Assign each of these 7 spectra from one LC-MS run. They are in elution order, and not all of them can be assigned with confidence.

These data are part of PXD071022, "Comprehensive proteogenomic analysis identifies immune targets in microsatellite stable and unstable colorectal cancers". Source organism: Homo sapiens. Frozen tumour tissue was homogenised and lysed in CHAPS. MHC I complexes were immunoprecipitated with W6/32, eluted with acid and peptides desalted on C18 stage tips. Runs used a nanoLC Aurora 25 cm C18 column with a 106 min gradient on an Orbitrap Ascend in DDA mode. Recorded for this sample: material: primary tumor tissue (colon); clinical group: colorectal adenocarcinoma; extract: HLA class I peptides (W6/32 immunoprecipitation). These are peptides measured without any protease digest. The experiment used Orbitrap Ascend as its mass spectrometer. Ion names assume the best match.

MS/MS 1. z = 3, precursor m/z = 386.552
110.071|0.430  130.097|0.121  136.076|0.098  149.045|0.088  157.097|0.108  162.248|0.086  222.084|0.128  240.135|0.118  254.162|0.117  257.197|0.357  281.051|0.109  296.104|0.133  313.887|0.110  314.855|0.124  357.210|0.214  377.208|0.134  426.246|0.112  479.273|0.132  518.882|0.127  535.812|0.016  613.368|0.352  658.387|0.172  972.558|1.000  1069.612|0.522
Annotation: no assignments
Proposed sequence: no reliable match

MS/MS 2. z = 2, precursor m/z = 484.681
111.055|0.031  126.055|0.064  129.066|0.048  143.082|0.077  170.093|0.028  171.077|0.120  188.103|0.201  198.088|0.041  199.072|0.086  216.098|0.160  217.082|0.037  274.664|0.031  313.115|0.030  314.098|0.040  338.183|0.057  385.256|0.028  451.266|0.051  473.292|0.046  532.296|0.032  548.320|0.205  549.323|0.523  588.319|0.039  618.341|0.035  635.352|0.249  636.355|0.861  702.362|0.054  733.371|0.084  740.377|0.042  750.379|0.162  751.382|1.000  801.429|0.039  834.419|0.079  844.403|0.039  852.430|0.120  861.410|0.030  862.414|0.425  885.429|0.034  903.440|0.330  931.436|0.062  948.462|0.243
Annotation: no assignments
Proposed sequence: no reliable match

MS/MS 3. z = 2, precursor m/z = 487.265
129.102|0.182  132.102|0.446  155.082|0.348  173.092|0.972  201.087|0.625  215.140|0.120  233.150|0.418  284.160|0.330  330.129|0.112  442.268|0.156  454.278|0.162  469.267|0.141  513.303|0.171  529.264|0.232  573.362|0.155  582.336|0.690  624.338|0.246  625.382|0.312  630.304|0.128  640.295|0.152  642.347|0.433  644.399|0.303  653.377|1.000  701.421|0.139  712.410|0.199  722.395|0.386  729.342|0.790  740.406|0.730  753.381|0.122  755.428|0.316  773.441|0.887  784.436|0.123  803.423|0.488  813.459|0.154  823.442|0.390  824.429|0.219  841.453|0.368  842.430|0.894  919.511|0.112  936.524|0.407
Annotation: y1 +L (132.102); y5 (573.362); y6 +A (644.399); y7 +E (773.441); b2 +AE (201.087); b3 +E (330.129); b5 +AK (529.264); b7 +EA (729.342); b8 +L (842.430); y7-H2O (755.428); b6-H2O (640.295); a2 (173.092); int KEAL (442.268)
Proposed sequence: AEEAKEALL
Conf.: 0.98
Alternative assignments: none
PTMs: none
Calculated mass: 972.5128 Da
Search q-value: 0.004
From protein: Moesin (MSN, P26038)
Position in protein: 396-404

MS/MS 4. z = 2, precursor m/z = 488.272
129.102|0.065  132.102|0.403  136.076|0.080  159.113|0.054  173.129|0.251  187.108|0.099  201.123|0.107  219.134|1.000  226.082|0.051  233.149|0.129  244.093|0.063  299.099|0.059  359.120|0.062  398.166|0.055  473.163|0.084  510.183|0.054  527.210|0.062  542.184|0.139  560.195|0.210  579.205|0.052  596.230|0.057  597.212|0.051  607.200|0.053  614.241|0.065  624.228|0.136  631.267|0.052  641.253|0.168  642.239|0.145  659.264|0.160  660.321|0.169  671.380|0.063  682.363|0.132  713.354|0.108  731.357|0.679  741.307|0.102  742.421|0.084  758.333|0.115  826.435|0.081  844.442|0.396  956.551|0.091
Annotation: y1 +L (132.102); b6 (660.321); b7 +A (731.357); b8 +I (844.442); b7-H2O (713.354); b8-H2O (826.435)
Proposed sequence: KESVTDAIL
Conf.: 0.80
Alternative assignments: other, probability 0.20

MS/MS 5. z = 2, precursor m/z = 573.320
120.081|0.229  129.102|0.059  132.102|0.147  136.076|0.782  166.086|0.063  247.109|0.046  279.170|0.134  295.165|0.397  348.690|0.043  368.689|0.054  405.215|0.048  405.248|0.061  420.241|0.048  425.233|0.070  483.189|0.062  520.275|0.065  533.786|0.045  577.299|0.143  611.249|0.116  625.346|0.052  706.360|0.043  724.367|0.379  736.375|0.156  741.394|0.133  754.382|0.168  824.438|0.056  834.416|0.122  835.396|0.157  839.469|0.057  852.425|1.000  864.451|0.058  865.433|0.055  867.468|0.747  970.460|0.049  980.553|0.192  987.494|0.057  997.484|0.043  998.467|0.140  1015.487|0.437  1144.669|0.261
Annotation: no assignments
Proposed sequence: no confident match
Some peaks fit a peptide that may have been co-isolated: KLYDGFQYL (2+, m/z 573.80): y1 (132.102); y2 (295.165); b3 (405.248); b4 (520.275); b5 (577.299); b6 (724.367); b7 (852.425); b8 (1015.487)

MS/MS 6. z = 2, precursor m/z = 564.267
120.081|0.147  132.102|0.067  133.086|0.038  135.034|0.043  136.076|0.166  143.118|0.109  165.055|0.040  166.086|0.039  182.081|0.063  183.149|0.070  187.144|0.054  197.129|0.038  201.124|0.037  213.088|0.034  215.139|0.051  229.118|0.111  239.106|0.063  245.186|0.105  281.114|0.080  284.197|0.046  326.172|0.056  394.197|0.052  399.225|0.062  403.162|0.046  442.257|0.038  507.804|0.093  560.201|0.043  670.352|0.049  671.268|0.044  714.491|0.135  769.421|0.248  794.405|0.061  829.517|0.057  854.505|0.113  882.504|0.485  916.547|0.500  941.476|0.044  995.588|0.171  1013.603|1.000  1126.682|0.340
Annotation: y1 +F (166.086); y2 +D (281.114); y3 +I (394.197); b2 +VE (229.118); a2 (201.124); Imm-F (120.081); Imm-Y (136.076)
Proposed sequence: VENDLYIDF
Conf.: 0.80
Alternative assignments: other, probability 0.20

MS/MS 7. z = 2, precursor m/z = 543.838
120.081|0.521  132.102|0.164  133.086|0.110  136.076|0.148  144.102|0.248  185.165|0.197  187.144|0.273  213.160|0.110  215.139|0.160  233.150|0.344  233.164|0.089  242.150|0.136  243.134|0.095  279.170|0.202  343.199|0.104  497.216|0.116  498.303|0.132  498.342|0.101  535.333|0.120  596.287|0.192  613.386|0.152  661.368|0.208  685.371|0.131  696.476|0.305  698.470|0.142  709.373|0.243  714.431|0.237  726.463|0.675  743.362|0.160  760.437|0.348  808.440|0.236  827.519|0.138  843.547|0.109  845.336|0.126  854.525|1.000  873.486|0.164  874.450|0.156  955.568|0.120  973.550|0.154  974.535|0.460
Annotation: y1 +L (132.102); y2 +T (233.150); b5 (613.386); b6 +L (726.463); b7 +Q (854.525); b8 +T (955.568); y2-H2O (215.139); y3-H2O (343.199); a6 (698.470); parent-NH3²⁺ (535.333); Imm-F (120.081)
Proposed sequence: FPRVLLQTL
Conf.: 0.85
Alternative assignments: other, probability 0.15
PTMs: none
Calculated mass: 1085.6597 Da
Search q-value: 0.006
From protein: Solute carrier organic anion transporter family member 2B1 (SLCO2B1, O94956)
Position in protein: 360-368